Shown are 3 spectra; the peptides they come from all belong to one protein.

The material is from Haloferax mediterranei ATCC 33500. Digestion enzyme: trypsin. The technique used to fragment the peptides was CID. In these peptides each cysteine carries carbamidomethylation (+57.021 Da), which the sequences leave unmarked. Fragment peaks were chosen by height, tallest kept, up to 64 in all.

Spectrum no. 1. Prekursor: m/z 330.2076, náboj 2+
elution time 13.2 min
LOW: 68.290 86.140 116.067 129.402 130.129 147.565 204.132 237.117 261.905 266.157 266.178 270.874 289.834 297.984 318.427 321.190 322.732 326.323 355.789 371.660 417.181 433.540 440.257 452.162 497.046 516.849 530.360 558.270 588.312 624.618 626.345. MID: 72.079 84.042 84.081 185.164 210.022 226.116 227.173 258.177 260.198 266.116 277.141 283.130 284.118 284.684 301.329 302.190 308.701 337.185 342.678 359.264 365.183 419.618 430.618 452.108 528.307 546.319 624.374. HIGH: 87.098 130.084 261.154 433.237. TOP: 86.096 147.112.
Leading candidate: ILTAGGK
Match confidence: good
Labelled peaks: [(84.081, "K-NH3 immonium"), (86.096, "L/I immonium"), (130.084, "y1-NH3"), (147.112, "y1"), (204.132, "y2"), (227.173, "b2"), (261.154, "y3"), (433.237, "y5"), (528.307, "y6-H2O"), (546.319, "y6")]

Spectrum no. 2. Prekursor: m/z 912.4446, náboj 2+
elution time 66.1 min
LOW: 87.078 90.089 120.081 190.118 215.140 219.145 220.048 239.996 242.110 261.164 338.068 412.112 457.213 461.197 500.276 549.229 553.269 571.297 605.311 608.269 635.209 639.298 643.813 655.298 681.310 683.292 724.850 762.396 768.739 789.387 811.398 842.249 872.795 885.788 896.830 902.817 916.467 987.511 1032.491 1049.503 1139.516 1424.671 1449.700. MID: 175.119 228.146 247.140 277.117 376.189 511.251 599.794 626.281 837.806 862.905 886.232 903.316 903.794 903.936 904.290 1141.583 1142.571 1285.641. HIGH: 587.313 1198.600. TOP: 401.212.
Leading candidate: VFEYSGPGAESLSVPER
Match confidence: firm
Labelled peaks: [(120.081, "F immonium"), (175.119, "y1"), (219.145, "a2"), (247.140, "b2"), (277.117, "internal FE"), (376.189, "b3"), (401.212, "y3"), (500.276, "y4"), (571.297, "y11 2+"), (587.313, "y5"), (608.269, "b5-H2O"), (626.281, "b5"), (683.292, "b6"), (724.850, "y14 2+"), (789.387, "y15 2+"), (862.905, "y16 2+"), (903.936, "precursor-NH3 2+"), (916.467, "y8"), (987.511, "y9"), (1141.583, "y11"), (1198.600, "y12"), (1285.641, "y13")]

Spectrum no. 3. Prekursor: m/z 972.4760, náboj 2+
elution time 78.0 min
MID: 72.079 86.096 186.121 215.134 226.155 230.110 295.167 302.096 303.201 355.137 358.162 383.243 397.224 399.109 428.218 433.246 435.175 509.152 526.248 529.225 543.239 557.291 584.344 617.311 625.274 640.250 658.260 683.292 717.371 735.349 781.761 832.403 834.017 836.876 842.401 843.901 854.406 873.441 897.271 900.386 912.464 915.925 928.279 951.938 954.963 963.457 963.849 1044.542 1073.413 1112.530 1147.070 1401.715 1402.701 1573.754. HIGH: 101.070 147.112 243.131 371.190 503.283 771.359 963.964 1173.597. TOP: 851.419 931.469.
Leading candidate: LEQGDDIEIVDDVAEGVK
Match confidence: firm
Labelled peaks: [(72.079, "V immonium"), (86.096, "L/I immonium"), (101.070, "Q immonium"), (147.112, "y1"), (243.131, "b2"), (303.201, "y3"), (358.162, "internal DIE"), (371.190, "b3"), (428.218, "b4"), (503.283, "y5"), (543.239, "b5"), (584.344, "y6-H2O"), (640.250, "b6-H2O"), (658.260, "b6"), (717.371, "y7"), (771.359, "b7"), (832.403, "y8"), (842.401, "y16-H2O 2+"), (851.419, "y16 2+"), (900.386, "b8"), (915.925, "y17 2+"), (931.469, "y9"), (963.457, "precursor-H2O 2+"), (963.964, "precursor-NH3 2+"), (1044.542, "y10"), (1112.530, "b10"), (1173.597, "y11"), (1401.715, "y13"), (1573.754, "y15")]

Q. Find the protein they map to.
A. Aconitate hydratase (citB, I3R681).

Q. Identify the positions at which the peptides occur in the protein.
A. VFEYSGPGAESLSVPER (191-207), LEQGDDIEIVDDVAEGVK (586-603), ILTAGGK (632-638).

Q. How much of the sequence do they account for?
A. Residue count: 42 covered of 655 total (6%).